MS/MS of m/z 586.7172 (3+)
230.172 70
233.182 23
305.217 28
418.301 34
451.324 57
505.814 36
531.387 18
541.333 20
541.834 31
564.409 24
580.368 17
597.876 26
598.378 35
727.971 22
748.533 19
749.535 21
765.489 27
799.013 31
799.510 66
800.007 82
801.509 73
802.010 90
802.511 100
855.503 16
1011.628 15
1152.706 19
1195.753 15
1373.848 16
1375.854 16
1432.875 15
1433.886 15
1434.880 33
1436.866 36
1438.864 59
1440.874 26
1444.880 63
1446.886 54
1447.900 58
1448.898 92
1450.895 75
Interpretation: [+304.2071]-EAVRIHALLK[+304.2071]
ID confidence: 40%
Runners-up: [+304.2071]-K[+304.2071]ASDALLK[+304.2071] - 15%; none of these - 45%
Annotation (top candidate): y1 (451.324), y2 (564.409), y4 (748.533), b6^2+ (505.814), b7^2+ (541.333), b8^2+ (597.876), cleaved tag (305.217), b8^2+ isotope (598.378)

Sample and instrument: The specimen is from Mus musculus. Recorded for this sample: run type: fraction series; material: neocortex; fraction: basic pH fraction 20. Enzymatic digestion was performed using trypsin. Instrument: Orbitrap Exploris 480 (fragmentation by HCD).